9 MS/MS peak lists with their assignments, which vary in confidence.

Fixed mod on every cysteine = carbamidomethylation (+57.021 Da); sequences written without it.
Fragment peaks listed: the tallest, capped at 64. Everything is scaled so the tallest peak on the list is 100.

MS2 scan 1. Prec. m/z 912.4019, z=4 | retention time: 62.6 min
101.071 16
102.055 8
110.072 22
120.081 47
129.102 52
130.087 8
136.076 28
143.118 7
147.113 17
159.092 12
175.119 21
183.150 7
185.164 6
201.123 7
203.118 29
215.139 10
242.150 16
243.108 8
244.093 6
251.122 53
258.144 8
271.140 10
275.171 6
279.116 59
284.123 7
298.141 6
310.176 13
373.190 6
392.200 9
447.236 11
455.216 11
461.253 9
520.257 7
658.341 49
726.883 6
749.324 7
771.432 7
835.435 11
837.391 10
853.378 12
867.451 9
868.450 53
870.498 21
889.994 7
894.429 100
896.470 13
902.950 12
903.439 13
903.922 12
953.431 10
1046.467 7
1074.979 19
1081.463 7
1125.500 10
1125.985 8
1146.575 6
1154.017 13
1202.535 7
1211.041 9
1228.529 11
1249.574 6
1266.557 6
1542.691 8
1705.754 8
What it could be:
  FMIQGGDFSNQNGTGGESIYGEKFEDENFHYK as its M+1 isotope (fairly high, 85%)
  something else (very low, 15%)
PTMs: none
Formula: C161H225N41O55S
Explained intensity: 54%
Organism: Homo sapiens
Neutral mass: 3645.578 Da (M+1 peak)
Peak labels: Q immonium 101.07 | E immonium 102.06 | H immonium 110.07 | F immonium 120.08 | y1-H2O 129.10 | y1-NH3 130.09 | Y immonium 136.08 | y1 147.11 | internal SI 201.12 | internal IQ 242.15 | internal NQ 243.11 | internal EN 244.09 | a2 251.12 | internal EK 258.14 | b2 279.12 | y2 310.18 | internal MIQ 373.19 | b3 392.20 | y3 447.24 | b4 520.26 | b7 749.32 | y6 837.39 | y13^2 853.38 | y15^2 953.43 | y17^2 1046.47 | y18^2 1074.98 | y8 1081.46 | y19^2 1125.50 | y20^2 1154.02 | y21-NH3^2 1202.54 | y21^2 1211.04 | y9 1228.53 | y22-NH3^2 1266.56 | y12 1542.69 | y13 1705.75

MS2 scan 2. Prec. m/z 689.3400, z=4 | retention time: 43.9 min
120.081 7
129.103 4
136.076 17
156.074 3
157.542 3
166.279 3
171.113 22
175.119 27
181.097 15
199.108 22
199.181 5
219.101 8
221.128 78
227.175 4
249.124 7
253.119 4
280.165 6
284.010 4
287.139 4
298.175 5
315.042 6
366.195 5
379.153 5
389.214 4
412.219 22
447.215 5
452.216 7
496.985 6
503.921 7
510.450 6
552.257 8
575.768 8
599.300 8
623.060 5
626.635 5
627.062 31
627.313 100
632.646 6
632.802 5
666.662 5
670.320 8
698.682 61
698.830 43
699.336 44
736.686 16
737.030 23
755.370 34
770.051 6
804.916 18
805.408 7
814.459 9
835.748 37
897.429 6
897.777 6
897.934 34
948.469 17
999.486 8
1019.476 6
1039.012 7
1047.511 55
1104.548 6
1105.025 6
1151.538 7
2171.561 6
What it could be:
  TFPTVN[+0.9840]PTTGEVIGHVAEGDRADVDR (medium, 70%)
  TFPTVNPTTGEVIGHVAEGDRADVDR as its M+1 isotope (very low, 30%)
The extra dalton could be deamidation or an isotope peak.
Organism: Homo sapiens
Neutral mass: 2753.331 Da
Peak labels (best match): F immonium 120.08 | internal IG 171.11 | y1 175.12 | internal PT-H2O 181.10 | internal PT 199.11 | a2 221.13 | b2 249.12 | internal PTV-H2O 280.17 | internal PTV 298.18 | y6^2 366.20 | y3 389.21 | b4 447.22 | y8^2 452.22 | y14^3 503.92 | y10^2 552.26 | y24^4 627.31 | y18^3 632.65 | y12^2 670.32 | y20^3 698.68 | y13^2 698.83 | y13^2+i 699.34 | y21^3 737.03 | y14^2 755.37 | y22^3 770.05 | y15^2 804.92 | y17^2 897.93 | y18^2 948.47 | b10-H2O 999.49 | y20-NH3^2 1039.01 | y20^2 1047.51 | y21^2 1105.03

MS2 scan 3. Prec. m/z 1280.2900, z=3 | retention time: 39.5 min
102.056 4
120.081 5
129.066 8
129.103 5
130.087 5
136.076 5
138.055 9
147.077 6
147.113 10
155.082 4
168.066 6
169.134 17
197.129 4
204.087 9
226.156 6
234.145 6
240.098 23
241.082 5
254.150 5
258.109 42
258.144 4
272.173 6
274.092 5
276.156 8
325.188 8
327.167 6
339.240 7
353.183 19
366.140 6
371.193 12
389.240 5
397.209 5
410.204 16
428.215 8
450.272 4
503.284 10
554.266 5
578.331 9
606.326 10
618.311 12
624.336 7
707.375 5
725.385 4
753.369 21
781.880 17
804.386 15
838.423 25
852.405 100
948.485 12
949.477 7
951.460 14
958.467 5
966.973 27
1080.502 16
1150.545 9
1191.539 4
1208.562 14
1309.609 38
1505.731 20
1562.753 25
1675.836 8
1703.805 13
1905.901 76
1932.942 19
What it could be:
  [+43.0058]-LLDNWDSVTSTFSKLREQLGPVTQEFWDNLEK (fairly high, 85%)
  something else (very low, 15%)
PTMs: carbamylation on the N-terminus
Formula: C172H260N44O56
Explained intensity: 45%
Organism: Homo sapiens
Neutral mass: 3837.848 Da
Peak labels: E immonium 102.06 | F immonium 120.08 | a1 129.10 | y1-NH3 130.09 | y1 147.11 | internal GPV 254.15 | y2-H2O 258.14 | y2 276.16 | internal EQL-H2O 353.18 | internal EQL 371.19 | y3 389.24 | internal EQLG 428.22 | y4 503.28 | y5 618.31 | y12^2 753.37 | y13^2 781.88 | y6 804.39 | y14^2 838.42 | y7 951.46 | y16-NH3^2 958.47 | y16^2 966.97 | y8 1080.50 | y9-NH3 1191.54 | y9 1208.56 | y10 1309.61 | y12 1505.73 | y13 1562.75 | y14 1675.84 | y16 1932.94

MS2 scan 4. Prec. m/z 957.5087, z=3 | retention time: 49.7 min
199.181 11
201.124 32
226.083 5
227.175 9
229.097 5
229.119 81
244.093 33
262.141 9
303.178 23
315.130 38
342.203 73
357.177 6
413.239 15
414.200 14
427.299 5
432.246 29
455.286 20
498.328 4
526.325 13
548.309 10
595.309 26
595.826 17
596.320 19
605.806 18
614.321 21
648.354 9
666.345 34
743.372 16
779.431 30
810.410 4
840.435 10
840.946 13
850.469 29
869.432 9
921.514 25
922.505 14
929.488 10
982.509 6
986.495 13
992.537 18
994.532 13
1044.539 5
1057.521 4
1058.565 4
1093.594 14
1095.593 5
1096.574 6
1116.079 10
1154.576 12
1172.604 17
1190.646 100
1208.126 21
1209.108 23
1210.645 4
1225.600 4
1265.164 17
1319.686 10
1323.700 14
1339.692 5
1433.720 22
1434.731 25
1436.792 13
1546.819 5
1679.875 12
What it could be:
  DAGQ[+0.9840]ISGLNVLRVINEPTAAALAYGLDK (low, 45%)
  DAGQISGLN[+0.9840]VLRVINEPTAAALAYGLDK (very low, 35%)
  DAGQISGLNVLRVIN[+0.9840]EPTAAALAYGLDK (very low, 10%)
  something else (very low, 10%)
Same sequence; the site is what is uncertain.
Organism: Homo sapiens
Neutral mass: 2869.504 Da
Peak labels (best match): b3-H2O 226.08 | b3 244.09 | y2 262.14 | internal INE 357.18 | y4 432.25 | y5 595.31 | y12^2 595.83 | y6 666.35 | y7 779.43 | b16^2 840.95 | y8 850.47 | y9 921.51 | y10 992.54 | y11 1093.59 | y12 1190.65 | y13 1319.69 | y14 1433.72 | y14+i 1434.73 | y15 1546.82

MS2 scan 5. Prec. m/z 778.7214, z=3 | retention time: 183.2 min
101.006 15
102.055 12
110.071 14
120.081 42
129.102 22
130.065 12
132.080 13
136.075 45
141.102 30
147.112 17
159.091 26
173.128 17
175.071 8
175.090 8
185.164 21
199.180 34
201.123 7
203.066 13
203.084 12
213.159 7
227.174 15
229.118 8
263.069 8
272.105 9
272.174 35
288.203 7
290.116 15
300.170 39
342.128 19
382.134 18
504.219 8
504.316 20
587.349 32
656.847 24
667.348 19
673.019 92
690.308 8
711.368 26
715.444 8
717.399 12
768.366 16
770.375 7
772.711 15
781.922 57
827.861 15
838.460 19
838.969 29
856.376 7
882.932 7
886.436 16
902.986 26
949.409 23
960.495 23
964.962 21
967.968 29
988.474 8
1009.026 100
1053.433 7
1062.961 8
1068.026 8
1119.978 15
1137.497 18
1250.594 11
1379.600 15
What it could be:
  DSNPDEIEIDFETLKPTTLR as its M+1 isotope (fairly high, 90%)
PTMs: none
Formula: C101H161N25O38
Explained intensity: 40%
Organism: Homo sapiens
Neutral mass: 2333.142 Da (M+1 peak)
Peak labels: E immonium 102.06 | F immonium 120.08 | a2 175.07 | b2 203.07 | y2 288.20 | internal PDE 342.13 | y5 587.35 | y17^3 673.02 | y6 715.44 | y12^2 717.40 | p-NH3^3 772.71 | y13^2 781.92 | y14^2 838.46 | y14^2+i 838.97 | y15^2 902.99 | y16^2 960.50 | y17^2 1009.03

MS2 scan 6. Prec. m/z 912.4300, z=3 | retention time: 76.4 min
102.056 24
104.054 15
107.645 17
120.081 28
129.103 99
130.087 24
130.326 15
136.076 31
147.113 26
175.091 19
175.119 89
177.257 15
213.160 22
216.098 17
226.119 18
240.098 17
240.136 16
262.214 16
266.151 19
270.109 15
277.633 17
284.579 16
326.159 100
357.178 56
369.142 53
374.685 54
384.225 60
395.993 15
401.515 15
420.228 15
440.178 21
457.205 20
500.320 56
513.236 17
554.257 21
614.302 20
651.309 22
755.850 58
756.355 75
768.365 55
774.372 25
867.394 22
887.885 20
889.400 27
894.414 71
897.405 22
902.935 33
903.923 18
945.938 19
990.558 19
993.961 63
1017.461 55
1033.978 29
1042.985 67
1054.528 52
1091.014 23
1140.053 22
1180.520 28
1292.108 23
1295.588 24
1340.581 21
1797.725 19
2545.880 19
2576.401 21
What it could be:
  QQEAPPPPPPATTQ[+0.9840]NYQDSYSYVR (low, 45%)
  QQEAPPPPPPATTQN[+0.9840]YQDSYSYVR (very low, 30%)
  QQEAPPPPPPATTQNYQDSYSYVR as its M+1 isotope (very low, 10%)
Organism: Homo sapiens
Neutral mass: 2734.268 Da
Peak labels (best match): E immonium 102.06 | Y immonium 136.08 | y1 175.12 | b2-NH3 240.10 | internal APP 266.15 | b3-NH3 369.14 | y3-NH3 420.23 | b4-NH3 440.18 | b4 457.21 | internal YSYV 513.24 | b5 554.26 | b6 651.31 | y6-H2O 756.36 | y6 774.37 | y7 889.40 | y15^2 897.41 | y16^2 945.94 | y8 1017.46 | y18-H2O^2 1033.98 | y18^2 1042.99 | y20^2 1140.05 | y9 1180.52 | y23-NH3^2 1295.59

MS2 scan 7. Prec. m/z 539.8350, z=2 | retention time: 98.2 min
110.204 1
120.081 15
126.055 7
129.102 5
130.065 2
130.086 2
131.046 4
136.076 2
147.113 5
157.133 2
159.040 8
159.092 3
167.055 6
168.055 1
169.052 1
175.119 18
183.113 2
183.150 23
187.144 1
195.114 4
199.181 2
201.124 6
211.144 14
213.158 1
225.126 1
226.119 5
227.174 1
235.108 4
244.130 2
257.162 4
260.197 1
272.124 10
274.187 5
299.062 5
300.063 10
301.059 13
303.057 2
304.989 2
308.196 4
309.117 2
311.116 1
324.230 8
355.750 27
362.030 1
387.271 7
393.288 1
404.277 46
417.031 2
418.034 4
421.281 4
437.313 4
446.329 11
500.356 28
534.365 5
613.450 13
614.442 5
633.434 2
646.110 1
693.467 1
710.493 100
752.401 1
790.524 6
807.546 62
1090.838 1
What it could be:
  [+43.0058]-DLPPILLVR (high, 99%)
PTMs: carbamylation on the N-terminus
Formula: C50H87N13O13
Explained intensity: 73%
Organism: Homo sapiens
Neutral mass: 1077.655 Da
Peak labels: a1 131.05 | b1 159.04 | y1 175.12 | internal LP-CO 183.15 | internal PP 195.11 | internal IL-CO 199.18 | internal LP 211.14 | internal LV 213.16 | internal IL 227.17 | a2 244.13 | y2-NH3 257.16 | b2 272.12 | y2 274.19 | internal LPP 308.20 | internal PIL 324.23 | y6^2 355.75 | y3 387.27 | y7^2 404.28 | internal LPPI 421.28 | internal PILL 437.31 | y4 500.36 | internal PPILL 534.37 | internal PPILLV 633.43 | y6-NH3 693.47 | y6 710.49 | y7-NH3 790.52 | y7 807.55

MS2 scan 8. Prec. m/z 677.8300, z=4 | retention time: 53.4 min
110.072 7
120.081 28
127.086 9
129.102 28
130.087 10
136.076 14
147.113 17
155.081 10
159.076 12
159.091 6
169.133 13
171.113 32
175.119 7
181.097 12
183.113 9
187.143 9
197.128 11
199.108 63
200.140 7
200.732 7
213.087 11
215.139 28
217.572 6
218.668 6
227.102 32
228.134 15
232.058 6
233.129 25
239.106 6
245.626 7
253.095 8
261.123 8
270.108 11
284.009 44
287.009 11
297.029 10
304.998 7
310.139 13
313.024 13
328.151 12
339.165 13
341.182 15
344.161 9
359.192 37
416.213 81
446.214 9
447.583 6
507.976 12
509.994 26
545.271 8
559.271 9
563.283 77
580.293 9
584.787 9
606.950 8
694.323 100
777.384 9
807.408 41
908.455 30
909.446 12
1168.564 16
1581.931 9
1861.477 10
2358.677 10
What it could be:
  TPELN[+0.9840]LDQFHDKTPYTIMFGPDK (very low, 35%)
  TPELNLDQFHDKTPYTIMFGPDK as its M+1 isotope (very low, 35%)
  TPELNLDQ[+0.9840]FHDKTPYTIMFGPDK (very low, 20%)
Organism: Homo sapiens
Neutral mass: 2707.291 Da
Peak labels (best match): H immonium 110.07 | F immonium 120.08 | internal GP-CO 127.09 | y1-H2O 129.10 | y1-NH3 130.09 | Y immonium 136.08 | y1 147.11 | internal GP 155.08 | a2 171.11 | b2-H2O 181.10 | internal TI-CO 187.14 | internal TI-H2O 197.13 | b2 199.11 | internal PD 213.09 | internal TI 215.14 | internal PE 227.10 | internal PY-CO 233.13 | internal HD 253.10 | internal PY 261.12 | internal GPD 270.11 | b3-H2O 310.14 | b3 328.15 | y3-H2O 341.18 | y3 359.19 | y4 416.21 | y8-NH3^2 446.21 | y5-H2O 545.27 | y5 563.28 | y10^2 584.79 | y6 694.32 | y7 807.41 | y8 908.46 | y10 1168.56

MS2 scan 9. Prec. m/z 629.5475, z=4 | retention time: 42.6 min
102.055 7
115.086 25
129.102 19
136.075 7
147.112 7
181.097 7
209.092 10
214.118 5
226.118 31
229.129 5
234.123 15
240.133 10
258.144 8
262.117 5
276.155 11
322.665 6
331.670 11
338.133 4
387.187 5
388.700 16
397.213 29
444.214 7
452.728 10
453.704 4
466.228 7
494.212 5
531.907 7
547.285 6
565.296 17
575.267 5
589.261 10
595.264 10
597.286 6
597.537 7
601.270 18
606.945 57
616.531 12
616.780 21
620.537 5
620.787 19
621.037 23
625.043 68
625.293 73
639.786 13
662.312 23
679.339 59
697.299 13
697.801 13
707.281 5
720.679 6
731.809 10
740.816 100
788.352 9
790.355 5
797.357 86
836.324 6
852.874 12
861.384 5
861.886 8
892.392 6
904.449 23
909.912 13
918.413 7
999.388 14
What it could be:
  EPEKVNPQISDEKDEDEKEEK (high, 99%)
PTMs: none
Formula: C104H167N27O45
Explained intensity: 73%
Organism: Homo sapiens
Neutral mass: 2514.161 Da
Peak labels: a1 102.06 | y1-H2O 129.10 | y1 147.11 | b2-H2O 209.09 | internal VN 214.12 | internal PQ 226.12 | y2-H2O 258.14 | y2 276.16 | y5-H2O^2 322.67 | y5^2 331.67 | b3-H2O 338.13 | y3-H2O 387.19 | b7-H2O^2 388.70 | b8-H2O^2 452.73 | y7^2 453.70 | b4-H2O 466.23 | y12^3 494.21 | y13^3 531.91 | b5-H2O 565.30 | y9^2 575.27 | y20^4 597.29 | y20^4+i 597.54 | y15^3 606.95 | p-H2O^4 625.04 | p-NH3^4 625.29 | y10^2 639.79 | b6-H2O 679.34 | y11^2 697.30 | y11^2+i 697.80 | y18^3 720.68 | y12-H2O^2 731.81 | y12^2 740.82 | y13-H2O^2 788.35 | b20^3 790.36 | y13^2 797.36 | y14-NH3^2 852.87 | y14^2 861.38 | y14^2+i 861.89 | b8-H2O 904.45 | y15^2 909.91 | b16-H2O^2 918.41

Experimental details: Sample organism: Homo sapiens. Cleavage enzyme: trypsin. MS2 fragmentation method: HCD.